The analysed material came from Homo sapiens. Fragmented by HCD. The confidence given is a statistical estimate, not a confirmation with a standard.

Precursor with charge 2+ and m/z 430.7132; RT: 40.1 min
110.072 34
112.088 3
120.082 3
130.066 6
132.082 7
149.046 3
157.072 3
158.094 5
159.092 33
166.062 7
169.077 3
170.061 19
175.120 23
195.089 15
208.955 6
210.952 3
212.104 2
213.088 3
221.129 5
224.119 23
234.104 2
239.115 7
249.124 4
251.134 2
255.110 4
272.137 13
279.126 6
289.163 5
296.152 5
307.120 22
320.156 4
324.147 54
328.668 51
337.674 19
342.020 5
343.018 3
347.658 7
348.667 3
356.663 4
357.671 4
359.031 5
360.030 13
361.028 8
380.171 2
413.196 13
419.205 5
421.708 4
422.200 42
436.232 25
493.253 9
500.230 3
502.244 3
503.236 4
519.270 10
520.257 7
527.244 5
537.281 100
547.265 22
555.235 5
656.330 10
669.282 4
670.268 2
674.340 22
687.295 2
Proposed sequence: WHTFNR
Chance of being right: 0.99
Monoisotopic mass: 859.4089 Da; Mass error: +3.4 ppm; Protein: Spermatogenesis-associated protein 13 (SPATA13, Q96N96); Location: 641-646; Order not shown by the fragments: none
Peak assignments:
110.072 34 Imm-H
112.088 3 Imm-R-NH3
120.082 3 Imm-F
130.066 6 none
132.082 7 none
149.046 3 none
157.072 3 none
158.094 5 y1-NH3
159.092 33 Imm-W
166.062 7 none
169.077 3 none
170.061 19 none
175.120 23 y1
195.089 15 none
208.955 6 none
210.952 3 none
212.104 2 none
213.088 3 none
221.129 5 TF-CO internal
224.119 23 none
234.104 2 none
239.115 7 HT internal
249.124 4 TF internal
251.134 2 none
255.110 4 none
272.137 13 y2-NH3
279.126 6 none
289.163 5 y2
296.152 5 a2
307.120 22 none
320.156 4 none
324.147 54 b2
328.668 51 y5-H2O^2
337.674 19 y5^2
342.020 5 none
343.018 3 none
347.658 7 none
348.667 3 none
356.663 4 none
357.671 4 none
359.031 5 none
360.030 13 none
361.028 8 none
380.171 2 none
413.196 13 none
419.205 5 y3-NH3
421.708 4 precursor-H2O^2
422.200 42 precursor-NH3^2
436.232 25 y3
493.253 9 none
500.230 3 HTFN internal
502.244 3 none
503.236 4 none
519.270 10 y4-H2O
520.257 7 y4-NH3
527.244 5 none
537.281 100 y4
547.265 22 none
555.235 5 none
656.330 10 y5-H2O
669.282 4 b5-NH3
670.268 2 none
674.340 22 y5
687.295 2 none